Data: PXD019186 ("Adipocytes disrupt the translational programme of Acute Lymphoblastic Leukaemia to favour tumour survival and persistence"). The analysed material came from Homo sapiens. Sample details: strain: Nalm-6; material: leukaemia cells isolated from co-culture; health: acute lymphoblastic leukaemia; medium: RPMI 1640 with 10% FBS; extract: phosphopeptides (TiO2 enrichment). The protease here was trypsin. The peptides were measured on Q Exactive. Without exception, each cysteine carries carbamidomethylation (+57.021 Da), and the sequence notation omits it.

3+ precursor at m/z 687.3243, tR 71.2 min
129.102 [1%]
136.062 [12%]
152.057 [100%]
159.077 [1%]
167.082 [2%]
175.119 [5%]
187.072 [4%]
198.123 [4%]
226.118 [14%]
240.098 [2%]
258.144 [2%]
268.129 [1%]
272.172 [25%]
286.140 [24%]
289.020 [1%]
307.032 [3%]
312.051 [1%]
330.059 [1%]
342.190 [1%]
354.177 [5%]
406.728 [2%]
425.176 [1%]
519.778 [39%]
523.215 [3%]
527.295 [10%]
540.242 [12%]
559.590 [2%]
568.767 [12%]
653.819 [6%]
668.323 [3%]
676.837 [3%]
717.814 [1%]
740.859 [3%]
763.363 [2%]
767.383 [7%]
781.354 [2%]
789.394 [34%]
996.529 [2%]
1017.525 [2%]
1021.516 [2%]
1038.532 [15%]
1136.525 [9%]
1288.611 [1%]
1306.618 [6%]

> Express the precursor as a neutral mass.
First m/z − 1.00728, then × 3: 2058.951 Da.

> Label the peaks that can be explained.
159.077: a2; 175.119: y1; 187.072: b2; 198.123: internal PQ-CO; 226.118: internal PQ; 258.144: a3; 268.129: b3-H2O; 272.172: y2; 286.140: b3; 354.177: internal PQQ; 406.728: y7-H3PO4²⁺; 519.778: y9-H3PO4²⁺; 540.242: internal PQQAD; 568.767: y9²⁺; 676.837: y12-H3PO4²⁺; 763.363: y6; 789.394: y14-H3PO4²⁺; 1136.525: y9

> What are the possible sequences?
- ADVVPQQADPEFPRAS(+79.97)PR, 0.99

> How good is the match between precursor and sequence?
Theoretical m/z = 687.3247, thus error = -0.7 ppm.

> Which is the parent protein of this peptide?
Calmodulin-regulated spectrin-associated protein 1 (CAMSAP1, Q5T5Y3), residues 548 to 565.